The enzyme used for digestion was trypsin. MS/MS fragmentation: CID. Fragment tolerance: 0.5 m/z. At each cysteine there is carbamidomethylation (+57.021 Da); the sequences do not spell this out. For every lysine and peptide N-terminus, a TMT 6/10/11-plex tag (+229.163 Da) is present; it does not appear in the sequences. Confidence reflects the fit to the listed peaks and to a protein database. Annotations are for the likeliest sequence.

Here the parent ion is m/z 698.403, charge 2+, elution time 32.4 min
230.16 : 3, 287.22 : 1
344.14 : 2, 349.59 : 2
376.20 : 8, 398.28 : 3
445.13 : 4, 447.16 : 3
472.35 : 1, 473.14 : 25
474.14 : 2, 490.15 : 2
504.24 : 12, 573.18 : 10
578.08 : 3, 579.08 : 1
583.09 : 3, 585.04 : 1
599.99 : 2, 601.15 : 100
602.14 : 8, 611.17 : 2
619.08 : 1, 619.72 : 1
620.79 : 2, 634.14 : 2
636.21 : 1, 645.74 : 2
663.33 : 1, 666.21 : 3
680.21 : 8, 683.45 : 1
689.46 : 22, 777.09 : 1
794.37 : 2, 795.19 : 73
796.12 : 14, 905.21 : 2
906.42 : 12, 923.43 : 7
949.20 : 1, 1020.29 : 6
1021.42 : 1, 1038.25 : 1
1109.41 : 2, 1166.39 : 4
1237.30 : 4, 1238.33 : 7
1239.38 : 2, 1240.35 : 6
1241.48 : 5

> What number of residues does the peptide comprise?
It has 10 residues.

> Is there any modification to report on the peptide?
No reportable modification.

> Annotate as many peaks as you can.
376.20 -> y1 | 447.16 -> y2 | 504.24 -> y3 | 349.59 -> y5²⁺ | 398.28 -> y6²⁺ | 923.43 -> y7 | 344.14 -> b2 | 473.14 -> b3 | 1020.29 -> b9 | 906.42 -> y7-NH3 | 680.21 -> b5-H2O | 445.13 -> a3 | 573.18 -> a4 | 601.15 -> y4 or b4 | 795.19 -> y6 or b6 | 689.46 -> precursor-H2O²⁺ | 474.14 -> b3 M+1 | 1021.42 -> b9 M+1

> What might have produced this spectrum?
GGEQPPPGAK
Posterior probability: 99%
Other possibilities: nothing close

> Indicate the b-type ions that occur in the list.
b2, b3 and b9.

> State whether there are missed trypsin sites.
No site was missed.